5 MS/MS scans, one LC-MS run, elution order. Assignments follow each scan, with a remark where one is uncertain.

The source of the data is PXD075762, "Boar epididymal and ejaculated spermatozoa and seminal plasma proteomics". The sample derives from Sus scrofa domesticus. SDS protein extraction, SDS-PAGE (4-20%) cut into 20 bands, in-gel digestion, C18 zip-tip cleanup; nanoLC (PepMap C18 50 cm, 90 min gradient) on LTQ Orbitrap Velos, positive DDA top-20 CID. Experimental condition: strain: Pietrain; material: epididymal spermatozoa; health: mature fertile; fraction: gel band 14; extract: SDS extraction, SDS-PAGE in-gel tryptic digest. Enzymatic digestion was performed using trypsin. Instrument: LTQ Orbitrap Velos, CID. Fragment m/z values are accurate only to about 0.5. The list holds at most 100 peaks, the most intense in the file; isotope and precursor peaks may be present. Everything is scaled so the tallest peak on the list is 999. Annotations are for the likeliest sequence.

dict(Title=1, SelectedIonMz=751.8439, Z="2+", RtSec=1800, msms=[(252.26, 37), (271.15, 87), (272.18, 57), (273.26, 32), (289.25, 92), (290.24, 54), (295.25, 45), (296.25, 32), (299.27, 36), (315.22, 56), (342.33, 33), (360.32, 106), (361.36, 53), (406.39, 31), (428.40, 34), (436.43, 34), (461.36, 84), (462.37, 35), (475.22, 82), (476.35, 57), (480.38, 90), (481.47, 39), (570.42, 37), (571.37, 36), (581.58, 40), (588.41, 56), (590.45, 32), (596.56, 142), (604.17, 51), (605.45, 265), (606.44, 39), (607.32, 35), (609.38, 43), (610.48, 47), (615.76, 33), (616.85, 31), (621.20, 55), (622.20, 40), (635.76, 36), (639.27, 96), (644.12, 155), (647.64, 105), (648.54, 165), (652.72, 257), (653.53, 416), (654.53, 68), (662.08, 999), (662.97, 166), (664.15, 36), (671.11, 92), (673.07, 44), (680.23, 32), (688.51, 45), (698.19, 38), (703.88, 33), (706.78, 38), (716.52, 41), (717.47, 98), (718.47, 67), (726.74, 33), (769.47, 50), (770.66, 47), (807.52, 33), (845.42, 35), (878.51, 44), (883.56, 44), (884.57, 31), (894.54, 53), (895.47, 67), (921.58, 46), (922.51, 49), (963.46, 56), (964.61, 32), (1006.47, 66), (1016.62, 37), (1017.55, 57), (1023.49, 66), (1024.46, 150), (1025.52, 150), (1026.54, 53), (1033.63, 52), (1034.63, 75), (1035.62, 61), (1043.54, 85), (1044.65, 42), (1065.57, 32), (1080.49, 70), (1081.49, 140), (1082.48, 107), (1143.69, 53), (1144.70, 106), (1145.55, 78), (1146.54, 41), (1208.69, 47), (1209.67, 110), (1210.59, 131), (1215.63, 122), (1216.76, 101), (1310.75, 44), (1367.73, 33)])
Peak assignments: 295.25 y2 +IY; 480.38 y4 +GK; 609.38 y5 +E; 769.47 y6 +C(cam); 1143.69 y9 +TC(cam)L; 289.25 b2 +C(cam)K; 360.32 b3 +A; 461.36 b4 +T; 621.20 b5 +C(cam); 894.54 b7 +LC(cam); 1023.49 b8 +E; 1080.49 b9 +G; 1208.69 b10 +K; 406.39 y3-NH3; 1024.46 y8-H2O; 1025.52 y8-NH3; 271.15 b2-H2O; 342.33 b3-H2O; 604.17 b5-NH3; 716.52 b6-H2O; 717.47 b6-NH3; 1006.47 b8-NH3; 481.47 y4 isotope; 1026.54 y8-NH3 isotope
Match: C(cam)KATC(cam)LC(cam)EGKIY 0.99
Calculated mass: 1501.6727 Da

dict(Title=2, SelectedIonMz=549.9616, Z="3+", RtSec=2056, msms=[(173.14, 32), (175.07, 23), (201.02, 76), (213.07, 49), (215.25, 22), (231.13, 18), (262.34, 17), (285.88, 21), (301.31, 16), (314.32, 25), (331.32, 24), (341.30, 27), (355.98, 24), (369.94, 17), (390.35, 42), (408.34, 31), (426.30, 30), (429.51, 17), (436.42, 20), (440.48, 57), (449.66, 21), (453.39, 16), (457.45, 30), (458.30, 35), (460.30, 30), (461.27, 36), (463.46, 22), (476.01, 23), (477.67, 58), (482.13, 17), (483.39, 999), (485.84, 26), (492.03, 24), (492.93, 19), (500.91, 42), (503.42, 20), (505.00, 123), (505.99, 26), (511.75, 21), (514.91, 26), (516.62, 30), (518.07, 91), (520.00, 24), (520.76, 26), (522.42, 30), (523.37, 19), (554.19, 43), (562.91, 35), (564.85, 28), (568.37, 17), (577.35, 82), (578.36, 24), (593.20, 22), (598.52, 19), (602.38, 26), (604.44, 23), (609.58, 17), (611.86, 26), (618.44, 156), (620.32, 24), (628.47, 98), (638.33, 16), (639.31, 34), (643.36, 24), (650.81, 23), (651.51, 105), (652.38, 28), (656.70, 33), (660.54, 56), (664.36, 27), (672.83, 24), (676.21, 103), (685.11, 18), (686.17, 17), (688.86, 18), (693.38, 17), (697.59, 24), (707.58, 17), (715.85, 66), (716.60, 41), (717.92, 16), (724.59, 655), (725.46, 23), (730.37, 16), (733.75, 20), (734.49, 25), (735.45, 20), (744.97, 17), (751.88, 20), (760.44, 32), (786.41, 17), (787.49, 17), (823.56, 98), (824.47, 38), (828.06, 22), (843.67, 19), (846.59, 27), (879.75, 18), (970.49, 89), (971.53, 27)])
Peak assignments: 505.00 y9^2+; 618.44 y11^2+ +KV; 676.21 y12^2+ +D; 724.59 y13^2+ +P; 483.39 y13^3+; 201.02 b2 +AE; 651.51 b12^2+; 970.49 b9-NH3; 173.14 a2; 971.53 b9-NH3 isotope
Match: AEPDKVEAFRASLSK 0.99
Calculated mass: 1646.8628 Da

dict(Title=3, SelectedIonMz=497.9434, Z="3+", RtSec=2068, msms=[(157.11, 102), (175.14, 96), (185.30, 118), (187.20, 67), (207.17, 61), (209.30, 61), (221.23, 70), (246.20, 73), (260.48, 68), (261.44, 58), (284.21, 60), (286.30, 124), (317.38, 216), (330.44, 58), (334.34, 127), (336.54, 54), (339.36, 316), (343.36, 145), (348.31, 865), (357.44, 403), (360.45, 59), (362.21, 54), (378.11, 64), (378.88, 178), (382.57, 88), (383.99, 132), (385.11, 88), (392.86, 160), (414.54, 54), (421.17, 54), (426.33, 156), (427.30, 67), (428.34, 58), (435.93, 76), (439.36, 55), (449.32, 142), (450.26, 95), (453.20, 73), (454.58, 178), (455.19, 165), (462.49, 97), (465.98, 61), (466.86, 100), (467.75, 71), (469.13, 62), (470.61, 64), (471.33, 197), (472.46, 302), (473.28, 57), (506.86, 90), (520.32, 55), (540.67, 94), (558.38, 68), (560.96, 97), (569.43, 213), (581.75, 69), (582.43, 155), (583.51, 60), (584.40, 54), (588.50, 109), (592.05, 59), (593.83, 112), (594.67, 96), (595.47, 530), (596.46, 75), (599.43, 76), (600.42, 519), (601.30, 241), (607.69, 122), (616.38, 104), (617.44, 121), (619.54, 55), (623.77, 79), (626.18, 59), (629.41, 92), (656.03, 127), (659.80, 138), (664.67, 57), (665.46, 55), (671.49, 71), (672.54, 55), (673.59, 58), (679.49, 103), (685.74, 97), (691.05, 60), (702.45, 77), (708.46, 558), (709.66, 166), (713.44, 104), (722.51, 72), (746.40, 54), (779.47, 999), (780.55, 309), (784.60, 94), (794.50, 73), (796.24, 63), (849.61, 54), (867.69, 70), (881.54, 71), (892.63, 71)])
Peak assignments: 260.48 y2 +IK; 317.38 y3 +G; 595.47 y5 +DY; 708.46 y6 +I; 779.47 y7 +A; 892.63 y8 +L; 286.30 b2 +ER; 343.36 b3 +G; 472.46 b4 +E; 600.42 b5 +K; 713.44 b6 +L; 357.44 b6^2+; 784.60 b7 +A; 506.86 b9^2+ +ID; 588.50 b10^2+ +Y; 462.49 y4-H2O; 582.43 b5-H2O; 348.31 b6-H2O^2+; 383.99 b7-H2O^2+ or y10^3+; 392.86 b7^2+ or b10^3+; 455.19 y12^3+ or b4-NH3; 473.28 b4 isotope; 596.46 y5 isotope; 601.30 b5 isotope; 709.66 y6 isotope; 780.55 y7 isotope
Match: ERGEKLAIDYGIK 0.50; alternatively ERGEKLALDYGIK 0.50

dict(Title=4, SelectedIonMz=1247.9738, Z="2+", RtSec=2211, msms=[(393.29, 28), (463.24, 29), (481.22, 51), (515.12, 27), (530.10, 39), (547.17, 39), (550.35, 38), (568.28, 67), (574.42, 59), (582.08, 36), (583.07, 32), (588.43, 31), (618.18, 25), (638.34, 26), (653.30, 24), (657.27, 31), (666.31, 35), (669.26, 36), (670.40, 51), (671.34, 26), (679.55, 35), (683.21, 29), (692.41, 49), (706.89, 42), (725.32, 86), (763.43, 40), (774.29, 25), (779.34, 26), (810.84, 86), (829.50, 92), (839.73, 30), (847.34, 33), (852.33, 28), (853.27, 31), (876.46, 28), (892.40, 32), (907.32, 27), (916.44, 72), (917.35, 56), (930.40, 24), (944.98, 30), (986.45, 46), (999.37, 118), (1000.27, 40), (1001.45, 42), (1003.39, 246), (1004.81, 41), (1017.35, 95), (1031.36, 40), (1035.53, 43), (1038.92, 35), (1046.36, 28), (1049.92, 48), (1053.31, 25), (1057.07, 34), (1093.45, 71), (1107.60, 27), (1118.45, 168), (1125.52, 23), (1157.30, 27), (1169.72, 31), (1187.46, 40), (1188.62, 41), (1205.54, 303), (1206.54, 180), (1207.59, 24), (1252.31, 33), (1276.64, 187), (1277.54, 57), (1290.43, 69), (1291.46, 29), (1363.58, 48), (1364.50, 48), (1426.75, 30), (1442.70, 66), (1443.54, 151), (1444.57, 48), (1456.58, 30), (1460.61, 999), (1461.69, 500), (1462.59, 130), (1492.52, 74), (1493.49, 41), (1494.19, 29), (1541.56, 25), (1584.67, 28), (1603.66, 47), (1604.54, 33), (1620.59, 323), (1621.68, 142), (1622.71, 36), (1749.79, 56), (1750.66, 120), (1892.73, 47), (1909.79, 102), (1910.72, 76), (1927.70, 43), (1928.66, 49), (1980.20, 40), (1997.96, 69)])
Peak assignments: 669.26 y6; 829.50 y7 +C(cam); 916.44 y8 +S; 1003.39 y9 +S; 1118.45 y10 +D; 1205.54 y11 +S; 1276.64 y12 +A; 1363.58 y13 +S; 1460.61 y14 +P; 1620.59 y15 +C(cam); 810.84 y15^2+; 1749.79 y16 +E; 1909.79 y17 +C(cam); 1290.43 b11; 1492.52 b13 +SD; 1927.70 b17; 463.24 y4-H2O; 550.35 y5-H2O; 986.45 y9-NH3; 1187.46 y11-H2O; 1443.54 y14-NH3; 1603.66 y15-NH3; 1892.73 y17-NH3; 1017.35 b8-H2O; 847.34 a7; 1206.54 y11 isotope; 1277.54 y12 isotope; 1291.46 b11 isotope; 1364.50 y13 isotope; 1444.57 y14-NH3 isotope; 1461.69 y14 isotope; 1493.49 b13 isotope; 1604.54 y15-NH3 isotope; 1621.68 y15 isotope; 1910.72 y17 isotope; 1928.66 b17 isotope
Match: YFSTSC(cam)EC(cam)PSASDSSC(cam)TSYNGK 0.99
Calculated mass: 2493.9359 Da

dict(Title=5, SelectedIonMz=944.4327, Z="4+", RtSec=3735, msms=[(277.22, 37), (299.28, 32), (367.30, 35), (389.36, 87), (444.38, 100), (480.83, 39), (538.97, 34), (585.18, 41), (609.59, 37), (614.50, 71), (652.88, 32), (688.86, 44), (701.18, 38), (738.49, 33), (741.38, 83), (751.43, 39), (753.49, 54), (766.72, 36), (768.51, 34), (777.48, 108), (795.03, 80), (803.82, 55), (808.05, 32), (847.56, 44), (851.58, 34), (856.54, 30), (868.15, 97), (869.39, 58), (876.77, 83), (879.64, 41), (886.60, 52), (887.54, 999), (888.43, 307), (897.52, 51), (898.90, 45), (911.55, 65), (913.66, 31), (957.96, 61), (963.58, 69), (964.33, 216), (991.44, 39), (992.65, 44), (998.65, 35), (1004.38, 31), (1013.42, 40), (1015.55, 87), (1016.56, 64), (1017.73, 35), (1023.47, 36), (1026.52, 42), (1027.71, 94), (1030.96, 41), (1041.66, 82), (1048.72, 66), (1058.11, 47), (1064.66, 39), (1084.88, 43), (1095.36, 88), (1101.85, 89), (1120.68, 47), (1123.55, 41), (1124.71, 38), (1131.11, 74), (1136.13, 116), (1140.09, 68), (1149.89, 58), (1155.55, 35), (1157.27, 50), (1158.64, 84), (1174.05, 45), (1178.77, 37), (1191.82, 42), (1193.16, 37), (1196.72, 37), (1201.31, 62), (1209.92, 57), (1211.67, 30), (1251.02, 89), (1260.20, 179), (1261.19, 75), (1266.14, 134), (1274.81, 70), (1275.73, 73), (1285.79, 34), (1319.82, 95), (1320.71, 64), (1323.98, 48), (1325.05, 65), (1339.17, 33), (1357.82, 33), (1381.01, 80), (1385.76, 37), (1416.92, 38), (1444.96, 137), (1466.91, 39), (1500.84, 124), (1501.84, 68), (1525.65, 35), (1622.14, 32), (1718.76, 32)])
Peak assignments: 887.54 y9; 444.38 y9^2+; 1015.55 y10 +Q; 1274.81 y22^2+; 911.55 b8; 868.15 b15^2+; 1030.96 b17^2+ +YY; 1095.36 b18^2+ +Q; 1260.20 b21^2+ +DSQ; 1381.01 b23^2+ +KL; 1444.96 b24^2+ +Q; 1251.02 b21-H2O^2+; 795.03 b14-H2O^2+ or y21-H2O^3+; 888.43 y9 isotope; 1016.56 y10 isotope
Match: FHLSEPEASTQFMTQYYQDSQKLQPGEGSSEPK 0.99
Calculated mass: 3773.7155 Da